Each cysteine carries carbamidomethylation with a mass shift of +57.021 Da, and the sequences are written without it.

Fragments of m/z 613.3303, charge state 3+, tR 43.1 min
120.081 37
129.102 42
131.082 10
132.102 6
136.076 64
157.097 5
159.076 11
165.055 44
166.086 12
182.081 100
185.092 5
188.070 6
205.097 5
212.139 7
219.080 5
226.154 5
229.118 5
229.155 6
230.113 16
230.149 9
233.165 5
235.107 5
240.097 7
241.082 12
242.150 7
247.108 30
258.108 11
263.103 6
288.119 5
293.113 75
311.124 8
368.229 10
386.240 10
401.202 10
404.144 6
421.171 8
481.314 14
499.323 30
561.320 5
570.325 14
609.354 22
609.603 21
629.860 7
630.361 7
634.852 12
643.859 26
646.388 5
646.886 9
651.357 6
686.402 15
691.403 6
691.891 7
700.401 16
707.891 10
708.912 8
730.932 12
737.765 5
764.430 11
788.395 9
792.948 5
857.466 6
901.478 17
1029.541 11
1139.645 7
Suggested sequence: VGTKLPKQTADFLQEY
ID confidence: 99%
Error: +3.8 ppm
Share of listed intensity explained: 63%
Backbone bonds with an ion: 8 of 15
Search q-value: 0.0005
Measured neutral mass: 1836.969 Da
Stretches of unproven order: V1-G2, T3-K4, P6-D11
Assignments: [(120.081, "F immonium"), (129.102, "a2"), (131.082, "int. GT-28"), (136.076, "Y immonium"), (157.097, "b2"), (159.076, "int. GT"), (182.081, "y1"), (226.154, "int. PK"), (230.113, "int. QT"), (230.149, "a3"), (235.107, "int. DF-28"), (240.097, "int. QE-18"), (242.150, "int. LQ"), (258.108, "int. QE"), (263.103, "int. DF"), (288.119, "int. TAD"), (293.113, "y2-18"), (311.124, "y2"), (368.229, "b4-18"), (386.240, "b4"), (421.171, "y3-18"), (481.314, "b5-18"), (499.323, "b5"), (561.320, "b11-18(2+)"), (570.325, "b11(2+)"), (634.852, "b12-18(2+)"), (643.859, "b12(2+)"), (691.891, "b13-17(2+)"), (700.401, "b13(2+)"), (764.430, "b14(2+)"), (1139.645, "b11")]

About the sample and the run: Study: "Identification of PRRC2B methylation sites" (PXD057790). Sampled organism(s): Homo sapiens. The sample: strain: HEK 293T; extract: chymotrypsin digest. Proteolysis was carried out with chymotrypsin. Acquisition details: instrument Q Exactive, fragmentation HCD.